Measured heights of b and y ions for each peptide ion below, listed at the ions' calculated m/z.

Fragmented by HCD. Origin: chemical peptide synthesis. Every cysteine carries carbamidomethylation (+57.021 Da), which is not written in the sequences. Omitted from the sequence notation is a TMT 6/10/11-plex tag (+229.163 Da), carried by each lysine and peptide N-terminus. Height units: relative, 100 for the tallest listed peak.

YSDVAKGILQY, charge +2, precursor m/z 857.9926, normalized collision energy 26
	[310.1397, 4] [y2]
	[393.2336, 8] [b1]
	[423.2238, 2] [y3]
	[480.2656, 3] [b2]
	[561.8316, 12] [b6^2]
	[590.3423, 7] [b7^2]
	[595.2925, 34] [b3]
	[646.8843, 42] [b8^2]
	[694.3609, 8] [b4]
	[703.4264, 66] [b9^2]
	[765.3980, 7] [b5]
	[767.4557, 100] [b10^2]
	[950.5872, 7] [y6]
	[1021.6243, 8] [y7]
	[1120.6927, 26] [y8]
	[1122.6559, 5] [b6]
	[1235.7197, 4] [y9]
	[1292.7615, 7] [b8]
	[1322.7517, 11] [y10]
	[1405.8456, 6] [b9]

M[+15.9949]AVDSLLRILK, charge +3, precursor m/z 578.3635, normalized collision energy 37
	[376.2757, 16] [y1]
	[377.2056, 2] [b1]
	[379.7761, 2] [y4^2]
	[436.3181, 2] [y5^2]
	[448.2427, 1] [b2]
	[489.3598, 17] [y2]
	[492.8602, 3] [y6^2]
	[536.3762, 100] [y7^2]
	[566.3233, 3] [b8^2]
	[593.8896, 2] [y8^2]
	[602.4438, 14] [y3]
	[643.4239, 4] [y9^2]
	[662.3381, 8] [b4]
	[678.9424, 18] [y10^2]
	[749.3701, 3] [b5]
	[862.4542, 3] [b6]

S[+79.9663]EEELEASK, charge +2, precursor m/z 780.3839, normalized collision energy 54
	[376.2757, 100] [y1]
	[397.1686, 34] [b1]
	[463.3078, 70] [y2]
	[534.3448, 42] [y3]
	[663.3875, 13] [y4]

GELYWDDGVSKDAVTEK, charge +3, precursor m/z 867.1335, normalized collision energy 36
	[287.1917, 8] [b1]
	[376.2757, 100] [y1]
	[416.2343, 31] [b2]
	[505.3183, 15] [y2]
	[529.3184, 31] [b3]
	[606.3660, 15] [y3]
	[668.3978, 15] [y8^2]
	[692.3817, 31] [b4]
	[705.4344, 8] [y4]
	[746.4427, 62] [y10^2]
	[776.4716, 31] [y5]
	[803.9562, 31] [y11^2]
	[891.4985, 15] [y6]
	[912.4644, 31] [b12^2]
	[947.9830, 15] [b13^2]
	[954.5094, 8] [y13^2]
	[993.4879, 23] [b6]
	[997.5172, 8] [b14^2]
	[1036.0410, 8] [y14^2]
	[1108.5149, 38] [b7]
	[1112.5624, 8] [b16^2]

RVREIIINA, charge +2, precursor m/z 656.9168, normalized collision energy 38
	[204.0979, 49] [y2]
	[317.1819, 14] [y3]
	[385.7454, 52] [b4^2]
	[386.2713, 19] [b1]
	[442.2874, 52] [b5^2]
	[485.3397, 44] [b2]
	[498.8294, 100] [b6^2]
	[555.3715, 71] [b7^2]
	[612.3929, 98] [b8^2]
	[641.4409, 6] [b3]
	[770.4835, 5] [b4]
	[828.4938, 5] [y7]
	[883.5675, 4] [b5]
	[927.5622, 22] [y8]
	[996.6516, 6] [b6]
	[1109.7356, 5] [b7]

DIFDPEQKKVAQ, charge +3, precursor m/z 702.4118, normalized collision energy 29
	[345.1971, 5] [b1]
	[458.2812, 3] [b2]
	[580.3818, 6] [y6^2]
	[605.3496, 3] [b3]
	[674.4398, 1] [y4]
	[693.4294, 100] [y8^2]
	[716.3978, 1] [b8^2]
	[720.3766, 50] [b4]
	[750.9429, 2] [y9^2]
	[824.4772, 2] [y10^2]
	[881.0192, 2] [y11^2]
	[946.4719, 1] [b6]

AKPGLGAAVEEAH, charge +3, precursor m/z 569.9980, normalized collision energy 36
	[156.0768, 100] [y1]
	[227.1139, 26] [y2]
	[301.2073, 3] [b1]
	[329.7362, 9] [b2^2]
	[356.1565, 5] [y3]
	[406.7733, 3] [b4^2]
	[463.3154, 7] [b5^2]
	[485.1991, 3] [y4]
	[491.8261, 10] [b6^2]
	[527.3447, 36] [b7^2]
	[562.8632, 90] [b8^2]
	[584.2675, 1] [y5]
	[612.3975, 48] [b9^2]
	[658.4652, 7] [b2]
	[676.9188, 64] [b10^2]
	[741.4401, 51] [b11^2]
	[776.9586, 18] [b12^2]
	[783.3632, 1] [y8]
	[1050.5215, 2] [y11]
	[1053.6821, 2] [b7]
	[1124.7192, 3] [b8]
	[1223.7876, 1] [b9]